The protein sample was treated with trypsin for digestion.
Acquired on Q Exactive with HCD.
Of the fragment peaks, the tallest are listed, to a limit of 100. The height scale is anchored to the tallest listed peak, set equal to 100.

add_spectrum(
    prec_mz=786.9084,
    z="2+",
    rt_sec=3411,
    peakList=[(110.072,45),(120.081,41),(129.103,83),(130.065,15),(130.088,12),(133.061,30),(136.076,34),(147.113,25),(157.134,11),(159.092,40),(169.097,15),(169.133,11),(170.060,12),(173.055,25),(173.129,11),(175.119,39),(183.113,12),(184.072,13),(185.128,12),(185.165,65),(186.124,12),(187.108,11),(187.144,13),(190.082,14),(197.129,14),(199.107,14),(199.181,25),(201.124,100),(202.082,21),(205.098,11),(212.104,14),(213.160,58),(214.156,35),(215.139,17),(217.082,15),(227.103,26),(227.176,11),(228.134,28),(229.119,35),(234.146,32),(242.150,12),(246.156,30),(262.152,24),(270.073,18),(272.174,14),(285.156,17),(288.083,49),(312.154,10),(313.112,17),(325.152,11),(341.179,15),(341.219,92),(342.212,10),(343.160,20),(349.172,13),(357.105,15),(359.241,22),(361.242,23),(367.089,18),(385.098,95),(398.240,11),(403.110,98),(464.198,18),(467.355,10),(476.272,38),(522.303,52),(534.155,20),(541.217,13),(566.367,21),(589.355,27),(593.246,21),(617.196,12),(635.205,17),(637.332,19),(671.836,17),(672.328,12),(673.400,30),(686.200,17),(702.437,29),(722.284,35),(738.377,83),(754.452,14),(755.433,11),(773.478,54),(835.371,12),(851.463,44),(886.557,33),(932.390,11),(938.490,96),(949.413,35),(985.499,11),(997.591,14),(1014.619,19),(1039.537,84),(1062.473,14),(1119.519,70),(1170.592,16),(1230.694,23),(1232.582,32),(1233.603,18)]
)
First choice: LVQIGLNIEEDDSK - confident
Mods: none
Molecular formula: C67H113N17O26
Theoretical neutral mass: 1571.8043 Da
Precursor error: -1.3 ppm
Bond coverage: 11 of 13
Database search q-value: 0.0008
Measured neutral mass: 1571.802 Da
Order not fixed by the main ion series: L1-V2, G5-L6
Assigned peaks:
y1-H2O: 129.103
y1-NH3: 130.088
y1: 147.113
a2: 185.165
b2: 213.160
y2: 234.146
int(GLN): 285.156
b3: 341.219
y3: 349.172
int(VQIG): 398.240
y4: 464.198
y5: 593.246
y6: 722.284
y7: 835.371
y8-NH3: 932.390
y8: 949.413
y10: 1119.519